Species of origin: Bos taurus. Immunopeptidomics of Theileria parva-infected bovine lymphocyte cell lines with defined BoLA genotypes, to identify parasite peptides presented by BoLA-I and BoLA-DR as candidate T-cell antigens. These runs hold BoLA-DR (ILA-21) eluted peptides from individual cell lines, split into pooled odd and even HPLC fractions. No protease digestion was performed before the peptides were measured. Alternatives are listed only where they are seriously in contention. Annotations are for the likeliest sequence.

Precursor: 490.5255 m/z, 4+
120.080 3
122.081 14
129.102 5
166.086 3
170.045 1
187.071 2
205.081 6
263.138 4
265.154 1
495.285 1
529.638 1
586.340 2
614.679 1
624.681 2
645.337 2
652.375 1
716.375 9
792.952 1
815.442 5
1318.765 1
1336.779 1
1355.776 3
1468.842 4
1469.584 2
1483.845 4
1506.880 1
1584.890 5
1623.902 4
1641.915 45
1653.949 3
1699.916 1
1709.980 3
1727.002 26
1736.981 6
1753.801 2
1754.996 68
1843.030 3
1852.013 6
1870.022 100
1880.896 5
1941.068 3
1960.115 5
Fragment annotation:
y2: 205.081
b12: 1336.779
b13: 1483.845
b13 3+: 495.285
b14: 1584.890
b14 2+: 792.952
b15: 1641.915
b16: 1754.996
b17: 1870.022
y2-H2O: 187.071
b12-H2O: 1318.765
b15-H2O: 1623.902
b16-H2O: 1736.981
b17-H2O: 1852.013
a16: 1727.002
immonium F: 120.080
Best candidate: (-17.03)-QGNRIRSITKKAFTGLDA (probable)
Modified residues: cyclisation to pyroglutamate on the N-terminus | Calculated monoisotopic mass: 1958.0698 Da | Intensity explained: 76% | Backbone bonds with an ion: 6 of 17 | Source protein: Leucine rich repeats and immunoglobulin like domains 3 (LRIG3, A0AAA9SF70) | Location: 517-534 | Residues the ladder does not order: Q1-A12